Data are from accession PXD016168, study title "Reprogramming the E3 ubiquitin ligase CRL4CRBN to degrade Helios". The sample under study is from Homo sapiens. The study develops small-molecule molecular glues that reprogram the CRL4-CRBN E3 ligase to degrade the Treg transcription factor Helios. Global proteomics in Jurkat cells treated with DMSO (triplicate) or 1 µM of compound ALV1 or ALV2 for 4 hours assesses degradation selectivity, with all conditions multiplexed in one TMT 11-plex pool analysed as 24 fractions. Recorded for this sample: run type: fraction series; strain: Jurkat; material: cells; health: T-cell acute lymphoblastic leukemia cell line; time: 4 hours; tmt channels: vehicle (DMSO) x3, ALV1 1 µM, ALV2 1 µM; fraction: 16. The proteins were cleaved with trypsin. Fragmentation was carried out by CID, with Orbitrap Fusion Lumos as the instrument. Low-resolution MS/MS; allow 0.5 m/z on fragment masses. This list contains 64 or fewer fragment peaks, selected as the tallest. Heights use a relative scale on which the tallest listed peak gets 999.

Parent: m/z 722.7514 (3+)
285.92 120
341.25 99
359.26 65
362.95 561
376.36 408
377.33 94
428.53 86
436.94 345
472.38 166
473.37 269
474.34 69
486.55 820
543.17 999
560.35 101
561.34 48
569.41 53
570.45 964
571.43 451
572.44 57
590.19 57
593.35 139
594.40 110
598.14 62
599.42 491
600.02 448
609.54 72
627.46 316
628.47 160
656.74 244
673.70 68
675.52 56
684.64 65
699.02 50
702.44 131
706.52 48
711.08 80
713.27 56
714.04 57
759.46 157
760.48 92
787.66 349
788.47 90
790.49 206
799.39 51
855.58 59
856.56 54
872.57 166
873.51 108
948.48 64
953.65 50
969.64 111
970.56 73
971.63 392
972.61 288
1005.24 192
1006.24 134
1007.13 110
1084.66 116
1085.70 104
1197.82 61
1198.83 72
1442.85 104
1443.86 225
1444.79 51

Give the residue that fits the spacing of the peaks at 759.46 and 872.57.
Gap 113.11: leucine or isoleucine (L/I), residue mass 113.08.

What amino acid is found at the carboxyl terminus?
K (lysine).

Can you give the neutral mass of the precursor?
The calculation (m/z − 1.00728) × 3 returns 2165.232 Da.

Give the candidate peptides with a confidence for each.
(+229.16)-SQDAQLVLLNMPGPPK(+229.16) 0.99

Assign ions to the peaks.
b8^2+ 543.17; y3 570.45; b7^2+ 486.55; y5^2+ 362.95; b9^2+ 599.42; y3 isotope 571.43; y1 376.36; b7 971.63; b6^2+ 436.94; y4 627.46; b7 isotope 972.61; y2 473.37; b10^2+ 656.74; b6 872.57; y4 isotope 628.47; b5 759.46; y3^2+ 285.92; b8 1084.66; y7 969.64; b6 isotope 873.51; b11 1442.85; b3 560.35; y1 isotope 377.33; b5 isotope 760.48; y6^2+ 428.53; y7 isotope 970.56; y4-18 609.54; y2 isotope 474.34; y1-17 359.26; b9 1197.82; y6 855.58; b7-18 953.65; y5-18 706.52; b3 isotope 561.34

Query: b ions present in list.
b3, b5, b6, b7, b8, b9, b10 and b11.